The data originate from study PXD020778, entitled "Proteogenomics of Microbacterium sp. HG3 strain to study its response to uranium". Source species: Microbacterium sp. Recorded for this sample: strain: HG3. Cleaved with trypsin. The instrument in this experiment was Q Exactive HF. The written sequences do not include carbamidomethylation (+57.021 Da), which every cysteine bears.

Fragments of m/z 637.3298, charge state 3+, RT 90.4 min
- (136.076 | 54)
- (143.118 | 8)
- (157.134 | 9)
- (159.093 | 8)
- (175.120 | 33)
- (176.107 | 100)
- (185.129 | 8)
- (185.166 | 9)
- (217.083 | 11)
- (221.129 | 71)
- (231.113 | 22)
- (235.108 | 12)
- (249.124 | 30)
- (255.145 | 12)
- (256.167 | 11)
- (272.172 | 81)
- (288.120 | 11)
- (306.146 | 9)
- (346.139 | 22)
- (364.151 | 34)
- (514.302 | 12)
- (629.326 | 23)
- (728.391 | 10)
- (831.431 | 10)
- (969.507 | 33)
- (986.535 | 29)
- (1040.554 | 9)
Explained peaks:
175.120 y1
272.172 y2
986.535 y8
831.431 y15^2
249.124 b2
364.151 b3
255.145 y2-NH3
969.507 y8-NH3
231.113 b2-H2O
346.139 b3-H2O
221.129 a2
157.134 int AL-CO
185.129 int AL
217.083 int TD
235.108 int AY
256.167 int AAL
288.120 int TDA
306.146 int AYA
136.076 immonium Y
159.093 immonium W
Proposed peptides:
- FTDAYAALAPWFAGRPR (0.90)
Modifications: none | Formula: C91H128N24O22 | Monoisotopic mass: 1908.9635 Da | Explained intensity: 75% | Backbone bonds with an ion: 5 of 16 | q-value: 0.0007 | Order not fixed by the main ion series: F1-T2, A4-A9, P10-R15